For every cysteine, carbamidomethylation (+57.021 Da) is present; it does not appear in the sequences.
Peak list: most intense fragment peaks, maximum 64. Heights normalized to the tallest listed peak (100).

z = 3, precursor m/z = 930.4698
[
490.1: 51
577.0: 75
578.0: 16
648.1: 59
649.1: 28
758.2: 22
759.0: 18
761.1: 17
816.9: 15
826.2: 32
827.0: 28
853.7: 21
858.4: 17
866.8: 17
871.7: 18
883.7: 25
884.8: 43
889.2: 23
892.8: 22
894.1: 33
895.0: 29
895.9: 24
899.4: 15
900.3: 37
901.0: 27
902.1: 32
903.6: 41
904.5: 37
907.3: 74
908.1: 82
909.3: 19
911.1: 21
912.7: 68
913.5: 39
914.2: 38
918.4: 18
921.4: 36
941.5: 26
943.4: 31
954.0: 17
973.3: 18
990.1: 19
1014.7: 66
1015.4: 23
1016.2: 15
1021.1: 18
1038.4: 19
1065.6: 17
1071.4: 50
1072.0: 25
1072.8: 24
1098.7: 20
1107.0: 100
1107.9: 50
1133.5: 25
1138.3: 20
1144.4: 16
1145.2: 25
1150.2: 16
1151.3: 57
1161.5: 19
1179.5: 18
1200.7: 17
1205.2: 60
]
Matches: {"NANLQGVELTADDVASAVLFLASDEAR": "fairly confident"}
Monoisotopic mass: 2788.3879 Da
Share of listed intensity explained: 28%
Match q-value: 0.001
Residues whose order the peaks leave open: N1-E8, L9-V18, D24-R27
Peaks accounted for: {"y4": 490.1, "y5": 577.0, "y5 isotope": 578.0, "y6": 648.1, "y6 isotope": 649.1, "y7": 761.1, "b8": 826.2, "b18^2+": 884.8, "b19^2+": 941.5, "b20^2+": 1014.7, "b21^2+": 1071.4, "b22^2+": 1107.0}

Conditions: The proteins underwent trypsin digestion. Fragmentation | CID. Fragment tolerance: 0.5 m/z.